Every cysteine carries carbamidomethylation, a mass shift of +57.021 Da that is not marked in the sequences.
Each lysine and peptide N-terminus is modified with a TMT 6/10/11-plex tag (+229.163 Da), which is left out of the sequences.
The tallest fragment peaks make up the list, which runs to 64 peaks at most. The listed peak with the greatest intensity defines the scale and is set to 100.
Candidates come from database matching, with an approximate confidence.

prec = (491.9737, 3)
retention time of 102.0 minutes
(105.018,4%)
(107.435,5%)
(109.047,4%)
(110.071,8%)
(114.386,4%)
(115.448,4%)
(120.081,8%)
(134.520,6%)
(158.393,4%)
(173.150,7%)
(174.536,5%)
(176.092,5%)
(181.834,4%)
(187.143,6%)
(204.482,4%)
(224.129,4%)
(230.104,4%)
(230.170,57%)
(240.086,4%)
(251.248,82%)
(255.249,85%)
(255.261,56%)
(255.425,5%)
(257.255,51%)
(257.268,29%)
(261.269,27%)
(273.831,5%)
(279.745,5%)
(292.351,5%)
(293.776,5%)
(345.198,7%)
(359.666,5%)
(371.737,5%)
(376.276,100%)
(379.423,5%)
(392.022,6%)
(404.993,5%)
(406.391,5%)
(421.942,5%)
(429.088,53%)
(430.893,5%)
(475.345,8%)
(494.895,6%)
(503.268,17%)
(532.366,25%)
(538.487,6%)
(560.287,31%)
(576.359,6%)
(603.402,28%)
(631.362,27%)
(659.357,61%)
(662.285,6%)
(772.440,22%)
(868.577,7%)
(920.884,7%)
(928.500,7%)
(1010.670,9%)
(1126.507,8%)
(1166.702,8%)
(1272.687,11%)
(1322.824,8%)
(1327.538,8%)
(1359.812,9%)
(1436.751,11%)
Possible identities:
#1 SADGVLVAGVK - very strong, 99%
Mods: only the fixed ones
Explained intensity: 36%
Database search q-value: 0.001
Measured neutral mass: 1472.899 Da
Residues whose order the peaks leave open: S1-D3
Ion assignments: 376.276 is y1 | 475.345 is y2 | 532.366 is y3 | 603.402 is y4 | 503.268 is b3 | 560.287 is b4 | 659.357 is b5 | 772.440 is b6 | 631.362 is a5 | 230.170 is tag ion

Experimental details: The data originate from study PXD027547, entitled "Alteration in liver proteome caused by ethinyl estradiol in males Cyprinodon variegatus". Sample: Cyprinodon variegatus. The sample: run type: fraction series; material: liver; sex: male; TMT mix: 5 ethinyl estradiol 100 ng/L pools and 5 solvent control (DMSO) pools; time: 7 days exposure. enzyme=trypsin. Analysis was carried out on LTQ Orbitrap Elite.